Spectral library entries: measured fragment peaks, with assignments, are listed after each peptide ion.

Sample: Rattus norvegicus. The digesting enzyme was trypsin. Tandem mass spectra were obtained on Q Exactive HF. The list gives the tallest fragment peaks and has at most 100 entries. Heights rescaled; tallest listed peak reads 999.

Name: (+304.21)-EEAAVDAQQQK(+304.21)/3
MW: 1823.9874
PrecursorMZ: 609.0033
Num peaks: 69
143.1179 17 internal-AV-CO
146.0924 24
159.0765 73 internal-DA-CO
171.1128 19 internal-AV
183.0764 15
187.0714 65 internal-DA
200.1029 43 internal-AQ
204.0980 14
212.1030 22
215.1026 80 internal-VD
230.1703 41
233.1803 17
239.1140 35
240.0979 90
257.1245 38 internal-QQ
281.1878 28
286.1399 60 internal-AVD
305.2145 51 intact tag
311.1349 14
315.1298 26 internal-DAQ
323.2250 24
351.1300 20
368.1566 13
388.2880 56
392.7121 14
400.7330 19
409.2461 39
434.2570 60 b1
450.3170 20
451.3199 415 y1
460.2400 12
535.3052 13 a2
561.3705 34 y2-H2O
562.3516 171 y2-NH3
563.2998 155 b2
578.3764 16
579.3787 303 y2
606.3415 30 a3
616.3253 12 b3-H2O
633.3340 24
634.3369 509 b3
672.4008 15
673.3836 49
677.3788 58 a4
687.3636 33 b4-H2O
689.4268 105 y3-H2O
690.4106 165 y3-NH3
704.3713 47
705.3740 999 b4
707.4373 175 y3
776.4479 38 a5
801.4432 41
803.4421 11
804.4421 278 b5
818.4694 70 y4-NH3
918.4673 20
919.4691 407 b6
962.5133 11 a7
987.5109 10
990.5062 140 b7
1004.5327 15 y6-NH3
1007.5330 26
1021.5605 15 y6
1090.5706 12 a8
1118.5656 56 b8
1246.6226 10 b9
1603.8853 12
1669.9822 36
2558.3110 10
Estimated probability: 99%

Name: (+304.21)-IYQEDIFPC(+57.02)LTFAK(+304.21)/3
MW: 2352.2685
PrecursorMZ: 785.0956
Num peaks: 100
110.0713 35
115.0866 48
120.0808 276 immonium F
136.0758 188 immonium Y
159.0917 53
167.0816 42
175.1190 16
185.1649 26
197.1284 17 internal-LT-H2O
201.1235 42 internal-DI-CO
213.1599 21
215.1392 96 internal-LT
217.1372 25
221.1286 17
226.1188 19
229.1185 22 internal-DI
230.0959 80 internal-PC(+57.02)-CO
230.1704 49
233.1805 19
244.0929 16
245.0770 32 internal-ED
245.1318 32
246.1269 20
247.1113 50
258.0907 208 internal-PC(+57.02)
258.1078 23 internal-QE
279.0977 45
280.1663 36
305.2147 61 intact tag
311.1715 28
312.1553 23
323.2260 21
330.1662 113
348.2568 24
357.1600 35
371.1752 78 internal-PC(+57.02)L
378.1659 37
388.2884 23
390.3040 37 a1
392.1816 19
404.2808 21
405.1597 20 internal-FPC(+57.02)
418.2989 212 b1
433.2716 36
451.3203 293 y1
454.2120 87
472.2227 41 internal-PC(+57.02)LT
493.2296 49
505.3309 24 y2-NH3
522.3575 300 y2
531.3837 29
564.3142 46
581.3623 151 b2
598.3895 30
604.3632 40
621.3356 261
659.4421 39
669.4264 237 y3
706.4255 79
709.4213 155 b3
717.4476 102
733.4163 20
734.4199 938
740.3935 64
753.4123 22
770.4741 273 y4
774.4684 29
787.5006 76
837.4658 24
838.4631 122 b4
848.4846 26
864.4572 26
865.4597 999
880.5124 29
881.5181 39
883.5580 107 y5
886.5692 65
919.4638 20
950.5500 33
952.4902 17
953.4908 807 b5
957.6077 41
978.5447 459
1025.5411 30
1038.5803 54 a6
1043.5896 46 y6
1066.5759 371 b6
1077.6136 129
1109.6259 66
1122.6309 16 y7-H2O
1140.6418 222 y7
1185.6488 60 a7
1200.6937 17
1213.6436 270 b7
1215.7087 45
1280.5754 19
1313.7823 18
1355.7039 50
1444.8220 38
1720.9233 23
Estimated probability: 99%

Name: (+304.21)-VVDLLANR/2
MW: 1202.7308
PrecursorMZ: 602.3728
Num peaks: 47
112.0870 15 immonium R-NH3
120.0808 13
136.0757 11
158.0924 22 y1-NH3
175.1190 101 y1
230.1703 28
233.1803 11
255.1090 15
272.1360 42 y2-NH3
289.1620 15 y2
305.2146 38 intact tag
326.1462 17
328.1869 13 internal-VDL
343.1728 24 y3-NH3
360.1992 16 y3
376.2520 11
376.2880 26 a1
390.3036 24
404.2829 62 b1
418.2987 72
419.2576 27
451.3200 15
473.2834 17 y4
489.3359 18
503.3519 20 b2
531.3828 59
569.3404 15 y5-NH3
586.3674 332 y5
618.3785 176 b3
684.3671 14 y6-NH3
701.3946 27 y6
731.4630 140 b4
746.3646 56
800.4630 65 y7
844.5464 64 b5
899.5303 18
915.5840 33 b6
956.5522 15
971.5657 26
974.5766 43
1025.5769 72
1030.5928 156
1042.6000 555
1048.6189 999
1074.6091 113
1186.7118 20
1203.7391 740 prec
Estimated probability: 99%

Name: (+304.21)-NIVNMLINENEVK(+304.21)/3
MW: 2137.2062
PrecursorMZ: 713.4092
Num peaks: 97
110.0712 30
120.0808 52
136.0758 26
175.1189 17
183.1127 15
185.0556 11
199.0714 11
199.1805 18
201.1234 10
214.1187 36 internal-VN
216.0979 35 internal-NE-CO
218.0957 14 internal-NM-CO
226.0823 58 internal-NE-H2O
227.0665 12
228.1343 34 internal-IN
230.1702 42
232.1768 11
233.1803 23
244.0929 104 internal-NE
246.0909 14 internal-NM
305.2145 54 intact tag
323.2249 20
338.0984 11
341.1089 11
348.2568 12
355.1248 13 internal-ENE-H2O
357.1771 16 internal-INE
358.1358 22 internal-NEN
359.1747 20 internal-NML
373.1355 13 internal-ENE
388.2882 38
391.1620 11
409.1721 14
418.2987 11
419.2575 94 b1
440.2832 31
450.3171 24
451.3200 543 y1
461.3044 14
470.1512 11
487.1782 41 internal-NENE
504.3468 37 a2
531.3380 12
532.3417 288 b2
549.3857 19
550.3887 337 y2
560.3724 12
603.4167 11 a3
604.3986 16
630.4075 12
631.4102 379 b3
661.4208 47 y3-H2O
679.4313 120 y3
717.4539 21 a4
744.4508 41
745.4531 999 b4
759.4219 17
771.4700 11
774.5060 11
776.4476 32 y4-NH3
793.4741 182 y4
804.4419 13
832.5082 10
848.4970 70 a5
855.4640 11
875.4918 26
876.4931 833 b5
904.5057 22 y5-H2O
905.4915 21 y5-NH3
922.5168 68 y5
961.5834 46 a6
972.5527 29 b6-NH3
988.5760 19
989.5782 424 b6
990.0449 13
991.5684 10
1001.5235 12
1002.5078 19
1019.5343 62 y6-NH3
1036.5599 129 y6
1047.5278 31
1074.6632 11 a7
1083.5754 25
1085.6357 12 b7-NH3
1102.6628 110 b7
1132.6165 31 y7-NH3
1149.6436 36 y7
1160.6152 15
1216.7058 21 b8
1263.7238 19
1345.7479 67 b9
1377.8209 14
1571.8090 11 b11-NH3
1588.8322 17 b11
1610.9779 20
1983.0956 29
2138.2185 15 prec
Estimated probability: 99%